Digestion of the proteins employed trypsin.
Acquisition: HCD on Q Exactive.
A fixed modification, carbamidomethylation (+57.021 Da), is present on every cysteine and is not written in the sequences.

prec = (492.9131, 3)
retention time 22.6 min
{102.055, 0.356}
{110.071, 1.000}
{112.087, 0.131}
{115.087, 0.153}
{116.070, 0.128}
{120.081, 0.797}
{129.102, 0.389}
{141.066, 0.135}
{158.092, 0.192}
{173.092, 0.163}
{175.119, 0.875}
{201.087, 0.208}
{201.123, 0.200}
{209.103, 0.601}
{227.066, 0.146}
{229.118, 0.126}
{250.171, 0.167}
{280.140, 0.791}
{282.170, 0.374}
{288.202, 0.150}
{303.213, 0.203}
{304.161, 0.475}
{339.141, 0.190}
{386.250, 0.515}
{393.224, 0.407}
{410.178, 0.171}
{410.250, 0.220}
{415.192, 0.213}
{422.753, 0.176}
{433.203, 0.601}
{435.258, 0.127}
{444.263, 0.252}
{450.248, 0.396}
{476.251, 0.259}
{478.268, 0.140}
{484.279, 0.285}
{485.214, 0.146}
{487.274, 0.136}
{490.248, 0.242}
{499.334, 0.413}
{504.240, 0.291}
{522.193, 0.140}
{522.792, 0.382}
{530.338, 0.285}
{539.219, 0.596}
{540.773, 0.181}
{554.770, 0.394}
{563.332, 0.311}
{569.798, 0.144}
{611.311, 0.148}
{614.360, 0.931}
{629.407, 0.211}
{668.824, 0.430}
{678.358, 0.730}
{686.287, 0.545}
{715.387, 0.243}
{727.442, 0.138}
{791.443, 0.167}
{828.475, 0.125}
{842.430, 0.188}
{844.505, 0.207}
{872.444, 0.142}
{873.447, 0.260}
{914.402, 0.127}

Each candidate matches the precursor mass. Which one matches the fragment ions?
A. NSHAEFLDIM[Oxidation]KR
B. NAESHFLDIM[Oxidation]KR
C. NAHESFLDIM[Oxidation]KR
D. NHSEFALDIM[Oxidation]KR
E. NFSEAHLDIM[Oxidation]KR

Answer: A, NSHAEFLDIM[Oxidation]KR. How many b and y ions does each candidate match? 13 for A, 10 for B, 10 for C, 11 for D and 9 for E.

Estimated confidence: 99%
Peak annotations: 102.055 (immonium E), 110.071 (immonium H), 112.087 (immonium R-NH3), 120.081 (immonium F), 158.092 (y1-NH3), 175.119 (y1), 250.171 (y4-CH4SO++), 282.170 (y4++), 303.213 (y2), 339.141 (b3), 386.250 (y3-CH4SO), 410.178 (b4), 450.248 (y3), 485.214 (internal HAEF), 499.334 (y4-CH4SO), 522.193 (b5-NH3), 539.219 (b5), 563.332 (y4), 569.798 (y9++), 614.360 (y5-CH4SO), 678.358 (y5), 686.287 (b6), 727.442 (y6-CH4SO), 791.443 (y6), 914.402 (b8)